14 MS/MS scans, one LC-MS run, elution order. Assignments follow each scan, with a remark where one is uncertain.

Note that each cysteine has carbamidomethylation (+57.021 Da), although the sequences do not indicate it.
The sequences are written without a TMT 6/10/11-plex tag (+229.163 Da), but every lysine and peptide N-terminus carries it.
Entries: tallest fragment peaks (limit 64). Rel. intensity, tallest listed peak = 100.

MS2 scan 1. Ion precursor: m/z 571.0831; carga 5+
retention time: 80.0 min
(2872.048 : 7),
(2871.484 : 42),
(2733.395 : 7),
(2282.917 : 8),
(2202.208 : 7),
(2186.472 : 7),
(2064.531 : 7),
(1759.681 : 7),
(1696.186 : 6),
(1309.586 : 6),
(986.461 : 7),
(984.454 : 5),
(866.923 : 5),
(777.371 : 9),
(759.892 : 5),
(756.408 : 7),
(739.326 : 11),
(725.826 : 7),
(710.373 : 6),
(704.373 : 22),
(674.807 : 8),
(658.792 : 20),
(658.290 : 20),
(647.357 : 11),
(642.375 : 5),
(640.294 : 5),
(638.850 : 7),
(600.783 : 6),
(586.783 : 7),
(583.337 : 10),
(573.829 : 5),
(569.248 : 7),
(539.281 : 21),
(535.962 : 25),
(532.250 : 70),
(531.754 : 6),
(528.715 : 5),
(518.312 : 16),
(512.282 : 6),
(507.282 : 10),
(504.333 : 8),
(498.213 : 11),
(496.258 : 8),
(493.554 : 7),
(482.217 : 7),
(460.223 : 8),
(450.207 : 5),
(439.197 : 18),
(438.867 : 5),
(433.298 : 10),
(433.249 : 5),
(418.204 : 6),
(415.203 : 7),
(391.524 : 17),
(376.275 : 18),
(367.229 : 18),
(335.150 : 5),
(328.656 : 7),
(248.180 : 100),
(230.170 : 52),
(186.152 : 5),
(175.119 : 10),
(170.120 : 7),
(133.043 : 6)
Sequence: no confident match

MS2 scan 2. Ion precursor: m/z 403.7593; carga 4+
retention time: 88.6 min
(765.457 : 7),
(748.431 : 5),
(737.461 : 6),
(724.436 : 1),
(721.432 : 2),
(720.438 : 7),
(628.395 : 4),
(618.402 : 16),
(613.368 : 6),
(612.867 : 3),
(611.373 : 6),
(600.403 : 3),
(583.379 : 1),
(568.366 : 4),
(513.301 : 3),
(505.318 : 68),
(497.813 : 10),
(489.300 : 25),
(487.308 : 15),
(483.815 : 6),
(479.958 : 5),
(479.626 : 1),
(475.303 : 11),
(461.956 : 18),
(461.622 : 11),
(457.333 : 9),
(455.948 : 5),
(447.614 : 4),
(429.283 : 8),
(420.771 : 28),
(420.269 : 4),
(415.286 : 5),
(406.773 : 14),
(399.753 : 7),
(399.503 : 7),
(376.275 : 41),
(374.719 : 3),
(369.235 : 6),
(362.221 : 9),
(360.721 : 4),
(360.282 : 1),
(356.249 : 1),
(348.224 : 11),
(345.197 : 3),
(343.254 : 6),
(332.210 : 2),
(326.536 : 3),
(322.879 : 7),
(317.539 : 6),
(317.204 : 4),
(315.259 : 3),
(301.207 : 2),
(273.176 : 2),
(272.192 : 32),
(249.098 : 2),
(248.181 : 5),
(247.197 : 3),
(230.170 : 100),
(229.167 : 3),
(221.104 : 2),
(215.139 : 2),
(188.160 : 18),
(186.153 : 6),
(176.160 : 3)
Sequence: M[Oxidation]LKFLEK
Estimated confidence: low, 60%
Matched peaks: cleaved tag 230.170; y2 505.318; y1 376.275; b4-NH3^2 489.300; y3 618.402; y2-H2O 487.308; b4^2 497.813; parent-NH3^4 M+1 399.753; parent-NH3^4 399.503

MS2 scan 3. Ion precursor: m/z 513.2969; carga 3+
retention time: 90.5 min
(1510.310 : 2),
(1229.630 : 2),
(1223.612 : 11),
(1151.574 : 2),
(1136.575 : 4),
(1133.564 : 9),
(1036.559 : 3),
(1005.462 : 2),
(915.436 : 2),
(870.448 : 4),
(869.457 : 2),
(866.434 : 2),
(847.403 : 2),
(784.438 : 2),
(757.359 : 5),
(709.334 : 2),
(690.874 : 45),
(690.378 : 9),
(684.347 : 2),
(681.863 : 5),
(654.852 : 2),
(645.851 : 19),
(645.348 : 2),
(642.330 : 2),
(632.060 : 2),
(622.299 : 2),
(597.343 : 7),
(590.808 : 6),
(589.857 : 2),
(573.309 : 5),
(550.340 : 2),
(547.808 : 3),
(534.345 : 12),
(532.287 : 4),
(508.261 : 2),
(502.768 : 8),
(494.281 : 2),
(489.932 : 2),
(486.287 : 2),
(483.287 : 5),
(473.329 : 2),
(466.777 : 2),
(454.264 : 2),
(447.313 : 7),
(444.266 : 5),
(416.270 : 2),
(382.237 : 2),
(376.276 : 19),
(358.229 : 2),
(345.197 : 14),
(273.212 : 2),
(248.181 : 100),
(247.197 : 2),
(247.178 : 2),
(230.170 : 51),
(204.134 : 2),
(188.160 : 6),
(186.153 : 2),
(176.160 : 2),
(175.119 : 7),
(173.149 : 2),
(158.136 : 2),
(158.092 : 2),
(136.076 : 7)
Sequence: not identified

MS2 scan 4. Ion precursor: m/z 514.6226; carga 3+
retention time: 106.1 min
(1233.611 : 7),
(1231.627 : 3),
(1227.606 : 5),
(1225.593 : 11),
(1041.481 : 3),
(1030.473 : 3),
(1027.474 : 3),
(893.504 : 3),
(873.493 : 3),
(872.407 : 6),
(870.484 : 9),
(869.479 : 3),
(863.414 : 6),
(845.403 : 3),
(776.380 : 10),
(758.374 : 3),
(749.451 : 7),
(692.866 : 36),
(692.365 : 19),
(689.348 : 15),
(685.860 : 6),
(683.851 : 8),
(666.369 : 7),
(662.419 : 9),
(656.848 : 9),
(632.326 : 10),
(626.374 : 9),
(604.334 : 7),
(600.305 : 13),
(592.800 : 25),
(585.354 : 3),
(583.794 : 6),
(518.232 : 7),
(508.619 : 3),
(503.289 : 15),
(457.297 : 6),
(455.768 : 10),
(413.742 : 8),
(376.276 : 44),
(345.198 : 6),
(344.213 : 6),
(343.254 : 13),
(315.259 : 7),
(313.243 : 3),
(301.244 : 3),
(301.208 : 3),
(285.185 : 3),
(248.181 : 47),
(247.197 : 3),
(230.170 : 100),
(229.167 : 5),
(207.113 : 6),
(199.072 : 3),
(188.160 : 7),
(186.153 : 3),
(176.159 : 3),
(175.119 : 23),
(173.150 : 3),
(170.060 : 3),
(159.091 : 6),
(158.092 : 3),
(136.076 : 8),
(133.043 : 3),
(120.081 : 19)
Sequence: LCEGSSFRK
Estimated confidence: fairly high, 95%
Matched peaks: cleaved tag 230.170; y1 376.276; imm. F 120.081; b4 689.348; b2 503.289; y8^2 600.305; b1 343.254; y6^2 455.768; b3 632.326; b5 776.380; y3-NH3 662.419; a1 315.259; y4-NH3 749.451; a3 604.334; b6 863.414; b8^2 583.794; imm. C(cam) 133.043; y6-NH3 893.504; b6-H2O 845.403; parent-H2O^3 508.619; b5-H2O 758.374

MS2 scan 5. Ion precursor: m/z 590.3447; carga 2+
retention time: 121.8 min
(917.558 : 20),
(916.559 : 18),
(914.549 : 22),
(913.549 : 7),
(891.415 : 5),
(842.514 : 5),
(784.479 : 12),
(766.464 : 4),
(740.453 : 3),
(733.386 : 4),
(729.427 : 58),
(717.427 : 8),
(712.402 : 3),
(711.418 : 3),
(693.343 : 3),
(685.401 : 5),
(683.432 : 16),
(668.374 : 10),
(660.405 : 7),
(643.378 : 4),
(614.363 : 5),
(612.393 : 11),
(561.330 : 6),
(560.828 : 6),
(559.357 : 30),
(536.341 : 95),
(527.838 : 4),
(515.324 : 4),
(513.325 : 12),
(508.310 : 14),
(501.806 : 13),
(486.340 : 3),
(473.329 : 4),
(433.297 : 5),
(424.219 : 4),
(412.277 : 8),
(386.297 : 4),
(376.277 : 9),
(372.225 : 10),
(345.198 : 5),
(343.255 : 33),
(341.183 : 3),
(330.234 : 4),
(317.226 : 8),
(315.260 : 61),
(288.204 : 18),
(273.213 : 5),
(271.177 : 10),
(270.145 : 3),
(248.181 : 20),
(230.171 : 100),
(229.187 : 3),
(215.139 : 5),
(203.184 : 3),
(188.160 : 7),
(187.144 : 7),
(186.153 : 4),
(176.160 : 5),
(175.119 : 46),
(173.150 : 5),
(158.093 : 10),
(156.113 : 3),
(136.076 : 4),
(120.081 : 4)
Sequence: unassigned

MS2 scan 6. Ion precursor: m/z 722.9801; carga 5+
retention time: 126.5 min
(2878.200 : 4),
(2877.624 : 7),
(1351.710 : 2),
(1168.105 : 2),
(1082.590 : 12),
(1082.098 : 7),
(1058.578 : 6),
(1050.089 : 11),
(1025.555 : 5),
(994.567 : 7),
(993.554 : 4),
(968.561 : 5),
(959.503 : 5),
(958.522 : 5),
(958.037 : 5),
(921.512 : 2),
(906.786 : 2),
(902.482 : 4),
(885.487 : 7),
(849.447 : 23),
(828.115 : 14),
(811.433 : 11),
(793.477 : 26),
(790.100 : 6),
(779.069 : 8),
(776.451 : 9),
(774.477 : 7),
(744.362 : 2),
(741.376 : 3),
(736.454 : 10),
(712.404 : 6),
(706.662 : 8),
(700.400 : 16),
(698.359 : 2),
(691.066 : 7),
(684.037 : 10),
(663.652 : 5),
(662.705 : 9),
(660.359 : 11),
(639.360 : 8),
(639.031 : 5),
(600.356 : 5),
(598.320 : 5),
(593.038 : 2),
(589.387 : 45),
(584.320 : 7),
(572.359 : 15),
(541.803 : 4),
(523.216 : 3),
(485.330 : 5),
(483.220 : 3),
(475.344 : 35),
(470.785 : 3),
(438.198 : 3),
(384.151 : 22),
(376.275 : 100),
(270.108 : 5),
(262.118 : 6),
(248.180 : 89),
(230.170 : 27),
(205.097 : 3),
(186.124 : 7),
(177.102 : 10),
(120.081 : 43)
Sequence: no confident match

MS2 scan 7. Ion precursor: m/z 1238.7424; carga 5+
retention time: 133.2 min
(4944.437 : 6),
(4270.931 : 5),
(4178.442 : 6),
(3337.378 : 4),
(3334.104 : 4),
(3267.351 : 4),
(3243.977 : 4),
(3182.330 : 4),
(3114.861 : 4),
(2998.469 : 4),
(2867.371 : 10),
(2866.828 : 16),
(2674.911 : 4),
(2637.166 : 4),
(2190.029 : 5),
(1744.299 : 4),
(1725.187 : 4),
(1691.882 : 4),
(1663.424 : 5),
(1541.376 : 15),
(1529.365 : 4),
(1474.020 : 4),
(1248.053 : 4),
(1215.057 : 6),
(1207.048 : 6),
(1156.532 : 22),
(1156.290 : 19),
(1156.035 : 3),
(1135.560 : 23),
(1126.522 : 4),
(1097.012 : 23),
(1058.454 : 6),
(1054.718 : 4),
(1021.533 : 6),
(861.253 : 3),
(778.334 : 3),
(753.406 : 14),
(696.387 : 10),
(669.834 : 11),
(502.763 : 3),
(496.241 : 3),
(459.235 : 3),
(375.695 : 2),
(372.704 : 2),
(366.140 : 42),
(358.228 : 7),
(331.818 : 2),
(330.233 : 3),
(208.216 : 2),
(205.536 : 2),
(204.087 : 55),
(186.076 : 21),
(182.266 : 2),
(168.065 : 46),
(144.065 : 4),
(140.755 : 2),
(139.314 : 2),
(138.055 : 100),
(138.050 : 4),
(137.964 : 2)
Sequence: unidentified

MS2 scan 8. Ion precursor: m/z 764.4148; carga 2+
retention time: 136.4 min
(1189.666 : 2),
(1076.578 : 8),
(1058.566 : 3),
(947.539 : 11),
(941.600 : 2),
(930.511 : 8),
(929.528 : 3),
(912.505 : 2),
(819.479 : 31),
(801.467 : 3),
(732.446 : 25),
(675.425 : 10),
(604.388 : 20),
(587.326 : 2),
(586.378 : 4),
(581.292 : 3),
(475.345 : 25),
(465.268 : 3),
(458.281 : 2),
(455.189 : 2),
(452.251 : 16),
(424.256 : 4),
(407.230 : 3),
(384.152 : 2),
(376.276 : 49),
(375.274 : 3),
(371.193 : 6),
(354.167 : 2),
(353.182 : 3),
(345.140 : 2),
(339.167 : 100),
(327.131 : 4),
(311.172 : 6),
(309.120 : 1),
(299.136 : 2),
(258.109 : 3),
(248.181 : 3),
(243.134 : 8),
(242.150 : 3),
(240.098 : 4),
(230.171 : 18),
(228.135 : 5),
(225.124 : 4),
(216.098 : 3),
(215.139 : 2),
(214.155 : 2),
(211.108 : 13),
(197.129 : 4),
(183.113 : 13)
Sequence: none found

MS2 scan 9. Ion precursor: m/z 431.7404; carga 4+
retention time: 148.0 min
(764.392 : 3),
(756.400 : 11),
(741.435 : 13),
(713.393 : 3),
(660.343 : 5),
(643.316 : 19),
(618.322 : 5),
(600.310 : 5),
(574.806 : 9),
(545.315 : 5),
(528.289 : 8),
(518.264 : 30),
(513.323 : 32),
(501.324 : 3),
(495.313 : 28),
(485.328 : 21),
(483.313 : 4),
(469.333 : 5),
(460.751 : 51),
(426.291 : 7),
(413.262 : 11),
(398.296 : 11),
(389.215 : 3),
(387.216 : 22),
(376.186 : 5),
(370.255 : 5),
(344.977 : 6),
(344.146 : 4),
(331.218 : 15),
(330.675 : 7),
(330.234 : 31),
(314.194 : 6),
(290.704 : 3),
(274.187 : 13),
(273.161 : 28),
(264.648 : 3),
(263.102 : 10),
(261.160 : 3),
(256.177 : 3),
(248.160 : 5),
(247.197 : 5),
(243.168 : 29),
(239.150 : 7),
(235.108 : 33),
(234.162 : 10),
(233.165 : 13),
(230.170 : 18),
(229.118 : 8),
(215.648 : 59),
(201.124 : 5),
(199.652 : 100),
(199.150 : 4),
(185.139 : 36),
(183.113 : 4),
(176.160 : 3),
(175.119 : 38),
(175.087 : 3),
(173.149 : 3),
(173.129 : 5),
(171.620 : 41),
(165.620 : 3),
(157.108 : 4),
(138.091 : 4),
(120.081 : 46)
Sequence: no reliable match

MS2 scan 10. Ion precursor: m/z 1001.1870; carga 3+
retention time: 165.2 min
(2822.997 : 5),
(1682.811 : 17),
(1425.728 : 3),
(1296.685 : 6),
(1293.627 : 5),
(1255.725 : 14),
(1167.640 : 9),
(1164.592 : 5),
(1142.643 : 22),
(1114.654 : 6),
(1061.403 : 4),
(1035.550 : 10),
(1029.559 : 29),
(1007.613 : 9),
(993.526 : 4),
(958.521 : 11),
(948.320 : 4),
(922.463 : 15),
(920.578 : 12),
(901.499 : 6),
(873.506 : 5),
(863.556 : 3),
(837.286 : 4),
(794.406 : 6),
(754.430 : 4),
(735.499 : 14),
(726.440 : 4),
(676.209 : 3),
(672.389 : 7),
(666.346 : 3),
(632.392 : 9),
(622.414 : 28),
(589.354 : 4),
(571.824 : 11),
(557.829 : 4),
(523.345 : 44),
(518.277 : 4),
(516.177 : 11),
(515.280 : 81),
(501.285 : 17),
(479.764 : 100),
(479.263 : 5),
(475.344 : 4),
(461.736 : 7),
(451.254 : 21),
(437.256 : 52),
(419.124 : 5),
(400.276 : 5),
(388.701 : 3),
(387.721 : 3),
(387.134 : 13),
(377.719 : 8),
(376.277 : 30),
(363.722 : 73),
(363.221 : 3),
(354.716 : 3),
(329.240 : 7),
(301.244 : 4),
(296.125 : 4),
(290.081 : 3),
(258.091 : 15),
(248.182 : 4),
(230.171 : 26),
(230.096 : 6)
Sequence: VADGM[Oxidation]VFGALLPCEECSGQLVFK
Estimated confidence: fairly high, 90%
Matched peaks: y2 523.345; y1 376.277; b9-CH4SO 1029.559; y3 622.414; cleaved tag 230.171; b10-CH4SO 1142.643; y12 1682.811; y4 735.499; b11-CH4SO 1255.725; internal PCE 387.134; y6 920.578; internal PCEE 516.177; b8-CH4SO 958.521; y7 1007.613; y8 1167.640; b1 329.240; y9 1296.685; b7-CH4SO 901.499; internal CEE 419.124; b2 400.276; b6-CH4SO 754.430; a1 301.244; internal PCEEC 676.209; y10 1425.728; y5 863.556

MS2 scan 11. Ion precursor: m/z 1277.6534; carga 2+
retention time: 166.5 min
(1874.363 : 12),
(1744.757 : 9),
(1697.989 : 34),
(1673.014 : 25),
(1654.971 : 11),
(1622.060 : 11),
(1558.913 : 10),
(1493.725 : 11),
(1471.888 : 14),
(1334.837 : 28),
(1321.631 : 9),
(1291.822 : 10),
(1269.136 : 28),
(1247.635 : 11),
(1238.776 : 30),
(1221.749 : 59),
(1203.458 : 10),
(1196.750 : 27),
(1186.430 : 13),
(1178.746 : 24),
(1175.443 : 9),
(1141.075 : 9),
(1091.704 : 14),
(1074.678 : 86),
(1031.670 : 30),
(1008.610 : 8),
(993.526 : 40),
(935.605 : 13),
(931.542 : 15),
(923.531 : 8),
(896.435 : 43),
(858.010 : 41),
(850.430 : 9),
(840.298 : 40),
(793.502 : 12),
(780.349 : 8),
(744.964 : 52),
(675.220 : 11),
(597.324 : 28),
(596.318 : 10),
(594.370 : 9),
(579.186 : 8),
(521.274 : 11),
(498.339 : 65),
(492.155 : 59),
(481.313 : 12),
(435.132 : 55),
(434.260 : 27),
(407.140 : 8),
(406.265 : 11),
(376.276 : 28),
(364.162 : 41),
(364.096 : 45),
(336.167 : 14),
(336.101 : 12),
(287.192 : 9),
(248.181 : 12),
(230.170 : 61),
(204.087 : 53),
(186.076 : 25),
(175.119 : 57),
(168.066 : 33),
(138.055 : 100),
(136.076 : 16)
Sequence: no reliable match

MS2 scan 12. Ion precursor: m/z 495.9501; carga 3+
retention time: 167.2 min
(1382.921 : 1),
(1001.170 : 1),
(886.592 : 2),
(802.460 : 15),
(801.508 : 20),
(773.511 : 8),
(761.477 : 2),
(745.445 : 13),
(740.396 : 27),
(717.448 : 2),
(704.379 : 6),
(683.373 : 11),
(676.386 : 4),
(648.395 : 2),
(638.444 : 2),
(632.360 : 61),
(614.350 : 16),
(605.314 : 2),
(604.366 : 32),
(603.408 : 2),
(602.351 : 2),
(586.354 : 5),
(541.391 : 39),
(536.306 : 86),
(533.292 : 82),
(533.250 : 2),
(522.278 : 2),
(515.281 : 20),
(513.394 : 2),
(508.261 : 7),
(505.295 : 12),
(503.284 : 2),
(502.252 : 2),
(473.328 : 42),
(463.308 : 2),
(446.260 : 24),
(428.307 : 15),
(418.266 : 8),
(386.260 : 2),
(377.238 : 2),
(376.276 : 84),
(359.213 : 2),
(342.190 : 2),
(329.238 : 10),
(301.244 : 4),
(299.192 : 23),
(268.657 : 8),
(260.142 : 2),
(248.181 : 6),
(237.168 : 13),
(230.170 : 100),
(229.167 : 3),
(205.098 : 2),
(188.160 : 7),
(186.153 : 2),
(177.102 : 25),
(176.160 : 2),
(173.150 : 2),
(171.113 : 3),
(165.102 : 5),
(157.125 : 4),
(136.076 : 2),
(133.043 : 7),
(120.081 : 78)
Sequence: unidentified

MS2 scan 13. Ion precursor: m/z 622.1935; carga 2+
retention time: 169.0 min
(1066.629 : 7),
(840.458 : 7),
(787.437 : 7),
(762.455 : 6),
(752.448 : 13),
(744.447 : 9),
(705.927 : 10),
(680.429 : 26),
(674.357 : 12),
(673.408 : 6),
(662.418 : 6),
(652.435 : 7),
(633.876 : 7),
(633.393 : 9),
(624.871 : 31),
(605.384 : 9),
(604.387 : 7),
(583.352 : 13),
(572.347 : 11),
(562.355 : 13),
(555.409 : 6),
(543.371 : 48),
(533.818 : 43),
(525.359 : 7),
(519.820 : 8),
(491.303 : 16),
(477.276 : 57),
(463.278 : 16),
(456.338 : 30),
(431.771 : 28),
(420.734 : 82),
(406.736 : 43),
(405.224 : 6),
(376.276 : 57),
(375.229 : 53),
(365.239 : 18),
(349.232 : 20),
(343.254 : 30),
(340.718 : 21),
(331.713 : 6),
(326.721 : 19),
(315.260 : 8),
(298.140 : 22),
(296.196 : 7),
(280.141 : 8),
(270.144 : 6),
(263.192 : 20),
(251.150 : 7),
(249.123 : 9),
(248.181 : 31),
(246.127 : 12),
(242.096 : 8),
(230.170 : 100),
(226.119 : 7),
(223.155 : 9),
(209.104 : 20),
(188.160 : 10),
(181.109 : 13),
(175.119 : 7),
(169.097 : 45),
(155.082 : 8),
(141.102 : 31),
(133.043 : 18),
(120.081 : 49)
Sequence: none found

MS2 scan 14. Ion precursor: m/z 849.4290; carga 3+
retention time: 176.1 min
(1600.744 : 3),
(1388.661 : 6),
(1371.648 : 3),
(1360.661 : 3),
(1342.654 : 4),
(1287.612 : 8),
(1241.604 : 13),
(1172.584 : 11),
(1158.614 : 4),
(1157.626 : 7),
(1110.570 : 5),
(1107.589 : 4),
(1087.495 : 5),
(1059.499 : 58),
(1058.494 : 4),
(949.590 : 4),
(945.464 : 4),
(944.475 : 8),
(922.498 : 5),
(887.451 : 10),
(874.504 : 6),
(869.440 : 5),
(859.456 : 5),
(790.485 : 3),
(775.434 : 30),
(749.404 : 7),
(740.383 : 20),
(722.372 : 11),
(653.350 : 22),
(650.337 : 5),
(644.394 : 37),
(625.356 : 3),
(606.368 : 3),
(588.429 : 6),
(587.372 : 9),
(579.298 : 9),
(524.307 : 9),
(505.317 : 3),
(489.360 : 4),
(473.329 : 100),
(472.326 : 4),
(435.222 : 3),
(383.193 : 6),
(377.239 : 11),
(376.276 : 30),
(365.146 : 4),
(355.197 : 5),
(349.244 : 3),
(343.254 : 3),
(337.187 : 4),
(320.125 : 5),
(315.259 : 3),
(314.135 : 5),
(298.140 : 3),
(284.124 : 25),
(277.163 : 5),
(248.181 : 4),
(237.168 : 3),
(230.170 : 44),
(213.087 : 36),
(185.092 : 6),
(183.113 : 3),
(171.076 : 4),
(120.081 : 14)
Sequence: no peptide assigned

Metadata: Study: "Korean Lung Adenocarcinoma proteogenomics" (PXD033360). The sample material stems from Homo sapiens. Sample details: material: lung tissue; clinical group: never-smoker lung adenocarcinoma without EGFR or ALK alteration; extract: tryptic peptides, high-pH reversed-phase fraction, global proteome; fraction: 10. Proteins were proteolysed with trypsin. Setup: Q Exactive, HCD.